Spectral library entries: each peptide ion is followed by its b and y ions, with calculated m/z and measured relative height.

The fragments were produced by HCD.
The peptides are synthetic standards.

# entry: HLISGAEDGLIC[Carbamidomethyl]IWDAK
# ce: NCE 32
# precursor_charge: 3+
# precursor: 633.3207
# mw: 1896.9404
|m/z|Abund|annotation|
|:-:|:-:|:-:|
|147.113|0.150|y1|
|218.150|0.240|y2|
|251.150|0.200|b2|
|333.177|0.240|y3|
|354.687|0.030|b7²⁺|
|364.234|0.110|b3|
|396.689|0.040|y6²⁺|
|412.201|0.030|b8²⁺|
|440.712|0.100|b9²⁺|
|451.266|0.030|b4|
|453.231|0.110|y7²⁺|
|508.288|0.140|b5|
|519.256|0.400|y4|
|579.325|0.370|b6|
|632.340|0.290|y5|
|708.367|0.170|b7|
|792.371|0.940|y6|
|823.394|0.100|b8|
|824.406|0.020|y15²⁺|
|880.416|1.000|b9|
|905.455|0.600|y7|
|993.500|0.550|b10|
|1018.539|0.030|y8|
|1075.560|0.040|y9|
|1106.584|0.090|b11|
|1190.587|0.040|y10|
|1266.615|0.030|b12|
//

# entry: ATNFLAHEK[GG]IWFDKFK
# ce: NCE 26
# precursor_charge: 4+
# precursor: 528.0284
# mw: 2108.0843
|m/z|Abund|annotation|
|:-:|:-:|:-:|
|147.113|0.050|y1|
|173.092|0.340|b2|
|287.135|0.030|b3|
|294.181|0.030|y2|
|342.689|0.010|y5²⁺|
|422.276|0.040|y3|
|434.203|0.020|b4|
|435.729|0.070|y6²⁺|
|492.271|0.030|y7²⁺|
|497.930|0.040|y10³⁺|
|521.609|0.120|y11³⁺|
|537.303|0.070|y4|
|559.303|0.160|y12³⁺|
|563.786|0.010|b9²⁺|
|608.326|0.430|y13³⁺|
|613.340|0.050|y8²⁺|
|620.328|0.010|b10²⁺|
|646.340|1.000|y14³⁺|
|677.861|0.050|y9²⁺|
|680.023|0.350|y15³⁺|
|684.372|0.170|y5|
|746.391|0.080|y10²⁺|
|781.909|0.220|y11²⁺|
|786.902|0.020|b12²⁺|
|838.451|0.320|y12²⁺|
|844.415|0.010|b13²⁺|
|870.451|0.110|y6|
|911.986|0.120|y13²⁺|
|983.535|0.020|y7|
//

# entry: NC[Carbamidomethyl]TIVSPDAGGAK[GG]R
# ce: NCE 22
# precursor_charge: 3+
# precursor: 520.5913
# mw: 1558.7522
|m/z|Abund|annotation|
|:-:|:-:|:-:|
|175.119|0.050|y1|
|273.161|0.060|y4²⁺|
|275.081|0.570|b2|
|301.672|0.170|y5²⁺|
|337.191|0.230|y6²⁺|
|376.129|0.120|b3|
|417.257|0.060|y2|
|443.230|1.000|y8²⁺|
|486.746|0.660|y9²⁺|
|488.294|0.070|y3|
|489.213|0.150|b4|
|536.281|0.590|y10²⁺|
|545.315|0.230|y4|
|588.281|0.260|b5|
|592.823|0.340|y11²⁺|
|602.337|0.610|y5|
|643.347|0.720|y12²⁺|
|673.374|0.200|y6|
|675.313|0.180|b6|
|723.362|0.070|y13²⁺|
|788.401|0.130|y7|
|885.454|0.240|y8|
|887.393|0.130|b8|
|958.430|0.030|b9|
|972.486|0.160|y9|
|1071.554|0.070|y10|
//

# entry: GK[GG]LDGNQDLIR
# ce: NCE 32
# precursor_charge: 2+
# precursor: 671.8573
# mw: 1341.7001
|m/z|Abund|annotation|
|:-:|:-:|:-:|
|175.119|0.130|y1|
|288.203|0.060|y2|
|300.167|0.190|b2|
|401.287|0.110|y3|
|413.251|0.110|b3|
|516.314|0.070|y4|
|528.278|0.040|b4|
|643.347|0.070|y10²⁺|
|644.373|0.040|y5|
|758.416|0.070|y6|
|815.437|0.450|y7|
|930.464|0.750|y8|
|1043.548|1.000|y9|
|1055.512|0.010|b9|
//

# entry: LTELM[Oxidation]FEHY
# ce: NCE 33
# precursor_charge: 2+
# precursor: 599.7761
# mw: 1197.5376
|m/z|Abund|annotation|
|:-:|:-:|:-:|
|182.081|0.190|y1|
|215.139|0.580|b2|
|319.140|1.000|y2|
|344.182|0.220|b3|
|371.647|0.040|y5²⁺|
|428.189|0.100|y6²⁺|
|448.183|0.250|y3|
|457.266|0.040|b4|
|543.234|0.050|y8²⁺|
|595.251|0.520|y4|
|742.286|0.590|y5|
|855.371|0.630|y6|
|984.413|0.700|y7|
|1085.461|0.400|y8|
//

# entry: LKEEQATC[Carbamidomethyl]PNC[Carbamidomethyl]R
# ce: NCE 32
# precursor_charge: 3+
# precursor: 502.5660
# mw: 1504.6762
|m/z|Abund|annotation|
|:-:|:-:|:-:|
|175.119|0.050|y1|
|242.186|0.040|b2|
|273.626|0.140|y4²⁺|
|335.150|0.030|y2|
|353.642|0.060|y5²⁺|
|400.711|0.040|b7²⁺|
|449.193|0.080|y3|
|480.726|0.050|b8²⁺|
|546.245|1.000|y4|
|628.330|0.040|b5|
|696.803|0.020|y11²⁺|
|699.367|0.060|b6|
|706.276|0.240|y5|
|800.415|0.040|b7|
|807.324|0.060|y6|
|878.361|0.020|y7|
|960.445|0.020|b8|
//